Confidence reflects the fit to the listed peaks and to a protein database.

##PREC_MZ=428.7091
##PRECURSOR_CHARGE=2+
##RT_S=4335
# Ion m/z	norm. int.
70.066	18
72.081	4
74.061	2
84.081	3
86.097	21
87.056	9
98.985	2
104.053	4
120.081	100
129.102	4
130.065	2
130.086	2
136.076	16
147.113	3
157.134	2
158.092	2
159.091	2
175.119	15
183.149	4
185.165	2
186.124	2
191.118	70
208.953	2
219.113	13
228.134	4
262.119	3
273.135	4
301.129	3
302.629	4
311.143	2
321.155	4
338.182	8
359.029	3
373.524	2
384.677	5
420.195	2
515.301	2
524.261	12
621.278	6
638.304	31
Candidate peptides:
1. FANMVM[Oxidation]K 0.65
2. FANM[Oxidation]VMK 0.20
These differ only in where the modification sits.
Measured neutral mass: 855.404 Da
Peak labels under the best match:
imm F 120.081
a2+ 191.118
y5+ 638.304
b2+ 219.113
y4+ 524.261
imm N 87.056
y5-NH3+ 621.278
y1-H2O+ 129.102
imm V 72.081
imm M 104.053
imm K-NH3 84.081
y1+ 147.113
y5-NH3++ 311.143
parent-NH3++ 420.195
y1-NH3+ 130.086

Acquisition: Sample from Nematostella vectensis. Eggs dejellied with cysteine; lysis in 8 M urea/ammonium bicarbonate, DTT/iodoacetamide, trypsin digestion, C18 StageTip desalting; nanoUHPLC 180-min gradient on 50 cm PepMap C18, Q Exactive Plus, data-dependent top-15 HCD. The protease here was trypsin. Fragmentation was done with HCD.